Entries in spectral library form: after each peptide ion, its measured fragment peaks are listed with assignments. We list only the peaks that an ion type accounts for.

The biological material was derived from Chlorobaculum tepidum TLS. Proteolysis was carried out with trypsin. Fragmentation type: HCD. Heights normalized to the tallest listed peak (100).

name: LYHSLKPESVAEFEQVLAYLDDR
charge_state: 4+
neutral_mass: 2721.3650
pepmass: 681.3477
mzs: [185.128,227.102,249.160,273.119,277.118,290.146,348.156,405.174,414.214,518.257,577.811,613.331,677.852,742.427,751.388,752.358,815.909,816.409,865.441,879.938,880.440,929.469,964.508,1225.657,1354.698,1355.697]
intensities: [7,13,11,9,18,67,9,31,19,33,7,14,54,11,29,100,30,34,94,31,36,8,20,12,13,16]
ion: ["internal LA","internal PE","a2","y2-NH3","internal EF","y2","internal AEF","y3","b3","y4","b10++","b11++","b12++","b6","b13++","y6","b14++","b14++ iso1","y7","b15++","b15++ iso1","b16++","y8","b11","b12","b12 iso1"]
Estimated probability: 0.99

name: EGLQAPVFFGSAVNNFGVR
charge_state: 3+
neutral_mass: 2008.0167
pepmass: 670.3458
mzs: [197.128,205.097,282.145,299.171,331.209,344.196,410.203,478.276,481.241,499.252,592.321,689.335,695.373,706.363,788.408,805.431,842.441,876.467,963.501,1002.517,1003.500,1020.521,1149.573,1167.587]
intensities: [22,8,11,13,15,11,17,17,27,15,22,16,31,100,9,78,42,27,31,17,11,93,9,30]
ion: ["internal PV","internal FG","b3-H2O","internal GLQ","y3","internal PVF","b4-H2O","y4","b5-H2O","b5","y5","y6-NH3","b7","y6","y7-NH3","y7","b8","y8","y9","y10-H2O","y10-NH3","y10","y11-H2O","y11"]
Estimated probability: 0.99

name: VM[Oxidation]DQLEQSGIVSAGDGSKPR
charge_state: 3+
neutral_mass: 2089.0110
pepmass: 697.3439
mzs: [183.112,244.092,247.111,263.069,272.172,358.690,371.191,394.206,437.723,487.256,490.196,544.321,603.282,659.344,671.341,716.370,744.376,787.405,856.429,874.437,973.505,1004.446,1143.612,1230.640]
intensities: [11,14,13,14,17,9,13,11,20,10,11,61,16,12,9,41,11,33,14,100,62,16,15,32]
ion: ["b2-CH4SO","internal DQ","b2","internal M[Oxidation]D","y2","y7++","internal QLE","y8++","y9++","y10++","b4","y5","b5","y6","y14-NH3++","y7","y15++","y8","y9-H2O","y9","y10","b9","y12","y13"]
Estimated probability: 0.99